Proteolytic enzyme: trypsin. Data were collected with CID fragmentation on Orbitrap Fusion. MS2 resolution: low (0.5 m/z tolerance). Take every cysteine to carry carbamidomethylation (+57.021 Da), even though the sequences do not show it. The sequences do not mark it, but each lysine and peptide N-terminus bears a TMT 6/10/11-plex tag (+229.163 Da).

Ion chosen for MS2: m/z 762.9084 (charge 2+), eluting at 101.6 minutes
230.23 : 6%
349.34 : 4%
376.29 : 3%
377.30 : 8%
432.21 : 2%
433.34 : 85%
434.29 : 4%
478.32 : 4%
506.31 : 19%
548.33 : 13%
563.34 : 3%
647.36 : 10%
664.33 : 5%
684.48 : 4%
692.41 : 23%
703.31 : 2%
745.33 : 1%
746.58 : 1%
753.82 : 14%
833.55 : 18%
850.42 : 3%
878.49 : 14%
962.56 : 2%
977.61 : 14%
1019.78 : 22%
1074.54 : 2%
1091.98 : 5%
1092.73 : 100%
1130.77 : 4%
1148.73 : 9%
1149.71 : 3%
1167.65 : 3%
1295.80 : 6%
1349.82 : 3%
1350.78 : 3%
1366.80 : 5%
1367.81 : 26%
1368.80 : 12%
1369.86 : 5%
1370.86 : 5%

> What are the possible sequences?
1) FEGEWVDGK: confident

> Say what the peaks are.
  1092.73 b7
  433.34 y2
  692.41 b4
  1019.78 y7
  506.31 b2
  833.55 y5
  878.49 b5
  977.61 b6
  753.82 precursor-H2O++
  548.33 y3
  647.36 y4
  1148.73 y8
  377.30 b1
  664.33 a4
  478.32 a2
  434.29 y2 isotope
  349.34 a1
  1130.77 y8-H2O
  563.34 b3
  850.42 a5
  376.29 y1
  962.56 y6
  1074.54 b7-H2O

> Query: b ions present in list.
b1, b2, b3, b4, b5, b6 and b7.

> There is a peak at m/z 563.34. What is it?
The peak at m/z 563.34 comes from b3, that is, the first 3 residues (FEG), charge 1+.

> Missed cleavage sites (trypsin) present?
It has none.

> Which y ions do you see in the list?
y1, y2, y3, y4, y5, y6, y7 and y8.